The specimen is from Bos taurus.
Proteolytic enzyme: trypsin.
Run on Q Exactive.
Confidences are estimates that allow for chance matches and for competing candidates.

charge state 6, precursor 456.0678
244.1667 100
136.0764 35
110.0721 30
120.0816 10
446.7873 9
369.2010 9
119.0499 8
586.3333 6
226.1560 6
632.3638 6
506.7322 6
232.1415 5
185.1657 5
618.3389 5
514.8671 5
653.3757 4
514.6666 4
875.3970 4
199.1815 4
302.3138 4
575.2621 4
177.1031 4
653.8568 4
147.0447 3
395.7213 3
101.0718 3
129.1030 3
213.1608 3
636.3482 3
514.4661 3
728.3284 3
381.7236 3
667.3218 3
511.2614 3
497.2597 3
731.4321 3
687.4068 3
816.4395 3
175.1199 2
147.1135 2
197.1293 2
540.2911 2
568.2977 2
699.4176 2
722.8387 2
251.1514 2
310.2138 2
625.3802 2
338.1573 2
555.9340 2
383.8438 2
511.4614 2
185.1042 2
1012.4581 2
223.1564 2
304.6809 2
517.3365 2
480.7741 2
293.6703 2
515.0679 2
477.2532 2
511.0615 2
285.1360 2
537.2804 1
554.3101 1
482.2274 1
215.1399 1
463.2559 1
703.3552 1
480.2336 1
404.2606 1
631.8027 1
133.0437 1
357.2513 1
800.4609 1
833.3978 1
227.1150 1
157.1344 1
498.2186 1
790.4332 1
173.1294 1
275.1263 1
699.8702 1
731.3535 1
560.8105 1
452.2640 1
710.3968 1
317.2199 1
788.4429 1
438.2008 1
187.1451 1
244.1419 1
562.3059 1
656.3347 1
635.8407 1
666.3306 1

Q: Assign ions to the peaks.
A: 101.0718 imm. Q, 110.0721 imm. H, 120.0816 imm. F, 133.0437 imm. C(cam), 136.0764 imm. Y, 175.1199 y(1), 185.1042 y(3) 2+, 232.1415 y(2), 338.1573 y(8) 3+, 369.2010 y(3), 383.8438 y(9) 3+, 438.2008 y(7) 2+, 477.2532 b(8) 2+, 480.2336 y(4)-NH3, 497.2597 y(4), 498.2186 y(8)-NH3 2+, 506.7322 y(8) 2+, 555.9340 y(14) 3+, 562.3059 b(10) 2+, 568.2977 y(5), 575.2621 y(9) 2+, 631.8027 y(10) 2+, 635.8407 b(11) 2+, 667.3218 y(11) 2+, 699.8702 b(12) 2+, 703.3552 b(6), 722.8387 y(12)-NH3 2+, 728.3284 y(6), 731.3535 y(12) 2+, 788.4429 a(7), 816.4395 b(7), 833.3978 y(14) 2+, 875.3970 y(7), 1012.4581 y(8)

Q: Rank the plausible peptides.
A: YSRPAQLHIGFQALHHFC[+57.0215]AQHGR
How sure: 0.99
Also possible: -

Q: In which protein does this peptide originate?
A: Ubiquitin-like modifier-activating enzyme 1 (UBA1, A3KMV5), residues 323 to 345.

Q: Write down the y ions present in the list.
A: y1, y2, y3, y4, y5, y6, y7, y8, y9, y10, y11, y12 and y14.

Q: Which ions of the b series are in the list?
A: b6, b7, b8, b10, b11 and b12.

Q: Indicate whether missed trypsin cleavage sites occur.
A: Missed cleavages: none.